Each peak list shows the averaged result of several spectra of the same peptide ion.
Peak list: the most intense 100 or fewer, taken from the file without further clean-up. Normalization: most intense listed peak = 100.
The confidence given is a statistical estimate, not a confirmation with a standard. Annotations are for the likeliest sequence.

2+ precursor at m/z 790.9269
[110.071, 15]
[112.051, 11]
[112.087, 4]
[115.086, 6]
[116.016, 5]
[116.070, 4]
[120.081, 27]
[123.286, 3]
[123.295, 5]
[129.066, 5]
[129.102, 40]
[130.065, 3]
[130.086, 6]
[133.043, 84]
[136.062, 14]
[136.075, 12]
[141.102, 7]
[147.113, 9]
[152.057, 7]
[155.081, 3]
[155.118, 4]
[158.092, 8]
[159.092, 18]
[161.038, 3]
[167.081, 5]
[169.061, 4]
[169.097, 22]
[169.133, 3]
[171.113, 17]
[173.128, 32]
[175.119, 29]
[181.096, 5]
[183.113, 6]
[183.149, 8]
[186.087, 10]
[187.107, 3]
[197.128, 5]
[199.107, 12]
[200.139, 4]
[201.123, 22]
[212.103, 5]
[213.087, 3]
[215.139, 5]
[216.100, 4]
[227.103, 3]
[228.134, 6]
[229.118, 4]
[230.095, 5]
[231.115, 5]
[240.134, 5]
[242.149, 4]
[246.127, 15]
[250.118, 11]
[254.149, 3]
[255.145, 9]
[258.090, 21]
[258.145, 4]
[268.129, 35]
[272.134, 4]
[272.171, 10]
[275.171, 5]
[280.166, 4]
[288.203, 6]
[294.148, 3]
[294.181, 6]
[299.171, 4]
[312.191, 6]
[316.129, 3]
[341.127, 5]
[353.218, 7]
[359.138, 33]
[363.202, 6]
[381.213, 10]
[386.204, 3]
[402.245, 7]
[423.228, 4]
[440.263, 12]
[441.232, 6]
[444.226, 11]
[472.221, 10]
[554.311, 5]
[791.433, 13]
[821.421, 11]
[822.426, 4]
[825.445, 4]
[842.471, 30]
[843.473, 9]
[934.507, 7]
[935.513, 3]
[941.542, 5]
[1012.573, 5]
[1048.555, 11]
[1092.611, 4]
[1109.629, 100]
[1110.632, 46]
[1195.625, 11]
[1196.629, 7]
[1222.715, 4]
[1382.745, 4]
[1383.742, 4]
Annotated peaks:
175.12  y1 +R
402.25  y3 +LN
842.47  y7
941.54  y8 +V
1012.57  y9 +A
1109.63  y10 +P
1222.72  y11 +I
1382.75  y12 +C[+57.0215]
199.11  b2 +TP
359.14  b3 +C[+57.0215]
472.22  b4 +I
158.09  y1-NH3
272.13  y2-NH3
825.45  y7-NH3
1092.61  y10-NH3
181.10  b2-H2O
341.13  b3-H2O
171.11  a2
444.23  a4
294.18  int PLT-H2O
312.19  int PLT
441.23  int PLTE
554.31  int PLTEL
112.09  imm R-NH3
133.04  imm C(cam)
843.47  y7 13C
1110.63  y10 13C
1383.74  y12 13C
Call: TPC[+57.0215]IPAVPLTELNR, firm, 99%
PTMs: carbamidomethylation on C3 | Chemical formula: C69H117N19O21S | Calculated mass: 1579.8392 Da | Share of listed intensity explained: 43% | Order not fixed by the main ion series: T1-P2, P8-E11, L12-N13

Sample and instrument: Organism(s): Escherichia coli. Ions fragmented via HCD.